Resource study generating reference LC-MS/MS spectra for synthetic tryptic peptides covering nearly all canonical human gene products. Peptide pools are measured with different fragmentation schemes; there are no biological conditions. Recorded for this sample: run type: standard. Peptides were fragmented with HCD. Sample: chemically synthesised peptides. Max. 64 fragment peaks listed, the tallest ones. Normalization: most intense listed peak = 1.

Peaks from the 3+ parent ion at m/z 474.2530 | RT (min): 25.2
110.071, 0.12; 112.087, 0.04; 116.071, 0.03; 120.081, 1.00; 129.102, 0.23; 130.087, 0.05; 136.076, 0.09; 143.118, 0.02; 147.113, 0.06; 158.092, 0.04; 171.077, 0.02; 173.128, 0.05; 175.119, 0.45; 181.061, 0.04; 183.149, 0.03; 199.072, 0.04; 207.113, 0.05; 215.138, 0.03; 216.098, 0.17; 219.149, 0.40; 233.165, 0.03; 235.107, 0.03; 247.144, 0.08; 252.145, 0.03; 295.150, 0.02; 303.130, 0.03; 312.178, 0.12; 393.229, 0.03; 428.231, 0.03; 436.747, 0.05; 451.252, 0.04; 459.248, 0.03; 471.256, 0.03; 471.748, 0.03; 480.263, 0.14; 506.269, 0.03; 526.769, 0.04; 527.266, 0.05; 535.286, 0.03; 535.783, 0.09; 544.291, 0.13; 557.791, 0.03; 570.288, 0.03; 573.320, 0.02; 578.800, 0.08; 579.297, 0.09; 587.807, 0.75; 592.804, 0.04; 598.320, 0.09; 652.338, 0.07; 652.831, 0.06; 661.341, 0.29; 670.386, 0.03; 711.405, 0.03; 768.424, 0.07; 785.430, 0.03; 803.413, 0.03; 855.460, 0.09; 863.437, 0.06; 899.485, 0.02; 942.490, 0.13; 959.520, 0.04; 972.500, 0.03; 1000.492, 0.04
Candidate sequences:
#1 VFSQSSGLFRHR | 0.99
PTMs: none | Monoisotopic mass: 1419.7371 Da | Error: +0.0 ppm | Explained intensity: 79% | Order not fixed by the main ion series: G7-R10
Fragment annotation: 175.12 y1 +R, 312.18 y2 +H, 393.23 y6 2+, 436.75 y7 2+ +S, 959.52 y8 +S, 480.26 y8 2+, 544.29 y9 2+ +Q, 587.81 y10 2+ +S, 661.34 y11 2+ +F, 247.14 b2 +VF, 158.09 y1-NH3, 295.15 y2-NH3, 451.25 y3-NH3, 598.32 y4-NH3, 711.41 y5-NH3, 768.42 y6-NH3, 855.46 y7-NH3, 428.23 y7-NH3 2+, 942.49 y8-NH3, 471.26 y8-H2O 2+, 471.75 y8-NH3 2+, 535.29 y9-H2O 2+, 535.78 y9-NH3 2+, 578.80 y10-H2O 2+, 579.30 y10-NH3 2+, 652.34 y11-H2O 2+, 652.83 y11-NH3 2+, 219.15 a2, 207.11 internal-FS-CO, 216.10 internal-SQ, 235.11 internal-FS, 303.13 internal-SQS, 110.07 immonium H, 112.09 immonium R-NH3, 120.08 immonium F